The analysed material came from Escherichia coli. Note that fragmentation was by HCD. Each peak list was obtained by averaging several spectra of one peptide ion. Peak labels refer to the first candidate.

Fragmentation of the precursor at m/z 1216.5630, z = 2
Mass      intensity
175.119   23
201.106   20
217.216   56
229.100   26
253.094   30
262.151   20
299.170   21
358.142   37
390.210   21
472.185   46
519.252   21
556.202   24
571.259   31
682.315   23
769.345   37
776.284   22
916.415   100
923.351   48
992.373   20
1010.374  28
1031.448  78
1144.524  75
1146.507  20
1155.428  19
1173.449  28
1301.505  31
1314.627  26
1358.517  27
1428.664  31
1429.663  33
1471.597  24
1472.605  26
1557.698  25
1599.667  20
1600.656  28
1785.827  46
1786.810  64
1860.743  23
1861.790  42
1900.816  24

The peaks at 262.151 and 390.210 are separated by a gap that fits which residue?
The observed gap, 128.059, agrees with the residue mass of glutamine (Q), 128.059.

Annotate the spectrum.
y1 = 175.119, y2 = 262.151, GLQ internal = 299.170, y3 = 390.210, y4 = 519.252, y5 = 682.315, y6 = 769.345, y7 = 916.415, y8 = 1031.448, y9 = 1144.524, y11 = 1314.627, y12 = 1428.664, y12 13C = 1429.663

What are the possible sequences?
AGLQFNPM[+15.9949]ENVALDFSYEQSR
Posterior probability: 98%